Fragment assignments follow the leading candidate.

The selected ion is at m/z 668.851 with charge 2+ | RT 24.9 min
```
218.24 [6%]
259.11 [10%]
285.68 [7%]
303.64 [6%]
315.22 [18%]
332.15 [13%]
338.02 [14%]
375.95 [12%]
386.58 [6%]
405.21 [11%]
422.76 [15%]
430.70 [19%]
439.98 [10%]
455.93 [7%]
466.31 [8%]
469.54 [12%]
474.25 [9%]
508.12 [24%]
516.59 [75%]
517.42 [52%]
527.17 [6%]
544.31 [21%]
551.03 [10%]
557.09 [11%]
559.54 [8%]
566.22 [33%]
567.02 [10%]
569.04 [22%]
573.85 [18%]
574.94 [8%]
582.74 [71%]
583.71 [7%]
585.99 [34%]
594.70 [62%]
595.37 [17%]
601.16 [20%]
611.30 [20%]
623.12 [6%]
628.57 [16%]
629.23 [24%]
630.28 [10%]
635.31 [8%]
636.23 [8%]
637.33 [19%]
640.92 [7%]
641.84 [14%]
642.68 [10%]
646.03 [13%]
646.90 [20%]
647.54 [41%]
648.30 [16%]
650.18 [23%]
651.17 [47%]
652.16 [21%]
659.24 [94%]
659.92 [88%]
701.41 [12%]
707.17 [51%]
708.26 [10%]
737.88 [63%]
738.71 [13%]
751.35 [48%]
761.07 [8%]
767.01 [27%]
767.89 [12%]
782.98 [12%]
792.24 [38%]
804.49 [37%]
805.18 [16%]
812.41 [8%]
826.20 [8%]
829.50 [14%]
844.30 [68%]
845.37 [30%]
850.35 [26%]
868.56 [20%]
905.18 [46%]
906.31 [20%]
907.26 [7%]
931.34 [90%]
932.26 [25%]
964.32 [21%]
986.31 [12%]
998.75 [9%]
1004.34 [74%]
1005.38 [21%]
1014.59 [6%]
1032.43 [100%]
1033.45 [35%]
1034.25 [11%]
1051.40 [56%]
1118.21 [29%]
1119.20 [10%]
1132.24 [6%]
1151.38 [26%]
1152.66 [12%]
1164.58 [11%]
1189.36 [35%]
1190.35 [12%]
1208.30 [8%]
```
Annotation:
332.15 → y3 +NAK
544.31 → y5 +LV
707.17 → y6 +Y
844.30 → y7 +H
422.76 → y7++
931.34 → y8 +S
466.31 → y8++
1032.43 → y9 +T
516.59 → y9++
566.22 → y10++ +V
594.70 → y11++ +G
629.23 → b6
792.24 → b7 +Y
905.18 → b8 +L
1004.34 → b9 +V
1189.36 → b11 +NA
527.17 → y5-NH3
986.31 → b9-H2O
601.16 → a6
659.24 → precursor-H2O++
630.28 → b6 iso1
708.26 → y6 iso1
845.37 → y7 iso1
906.31 → b8 iso1
932.26 → y8 iso1
1005.38 → b9 iso1
1033.45 → y9 iso1
1190.35 → b11 iso1
ID: FGVTSHYLVNAK with an M+1 precursor (very likely)
Modified residues: none
Formula: C62H94N16O17
Intensity explained: 44%
Bonds covered: 10 of 11
Protein: Glutamate synthase (NADH) large subunit (C8U37_10539, A0A2T5IMV9)
Organism: Trichococcus patagoniensis

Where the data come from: Sampled organism(s): Trichococcus patagoniensis. Conditions of this sample: strain: DSM 18806T; material: cells; treatment: growth at 30 °C; extract: French press lysate, in-gel tryptic digest; fraction: gel slice a. Protease used: trypsin. The spectra come from LTQ Orbitrap, and fragmentation was by CID. Fragment tolerance: 0.5 m/z.